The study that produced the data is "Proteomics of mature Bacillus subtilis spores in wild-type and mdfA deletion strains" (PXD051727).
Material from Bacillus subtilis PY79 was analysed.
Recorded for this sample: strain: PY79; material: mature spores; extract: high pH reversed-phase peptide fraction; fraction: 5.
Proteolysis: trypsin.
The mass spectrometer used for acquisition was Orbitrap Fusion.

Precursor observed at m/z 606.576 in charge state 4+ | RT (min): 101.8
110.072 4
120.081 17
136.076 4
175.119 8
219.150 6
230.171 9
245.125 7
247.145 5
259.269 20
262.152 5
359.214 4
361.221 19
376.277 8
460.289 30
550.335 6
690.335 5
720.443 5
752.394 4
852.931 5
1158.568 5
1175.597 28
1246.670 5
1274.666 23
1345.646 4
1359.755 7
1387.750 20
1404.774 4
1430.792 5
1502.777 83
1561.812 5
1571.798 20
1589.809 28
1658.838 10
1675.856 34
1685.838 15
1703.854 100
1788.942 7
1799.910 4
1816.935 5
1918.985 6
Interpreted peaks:
1703.854  b13+
1502.777  b11+
1675.856  a13+
460.289  y4+
1589.809  b12+
1175.597  b8+
1274.666  b9+
1571.798  b12-H2O+
1387.750  b10+
361.221  y3+
120.081  Imm-F
1685.838  b13-H2O+
230.171  whole tag
175.119  y1+
1359.755  a10+
1788.942  a14+
245.125  y2-NH3+
219.150  internal FV-CO
1561.812  a12+
1158.568  b8-NH3+
1816.935  b14+
1246.670  a9+
262.152  y2+
247.145  internal FV
690.335  b4+
720.443  y6+
1799.910  b14-NH3+
359.214  b1+
Candidate sequences:
- (tmt)-EMAETLRDVIDSNIFVVSR - 0.99
Molecular formula: C102[13C]4H176N27[15N]O34S
Backbone bonds with an ion: 13 of 18
Protein: Global transcriptional regulator CodY (codY, P39779)
Taxon: Bacillus subtilis
Stretches of unproven order: M2-E4, T5-D8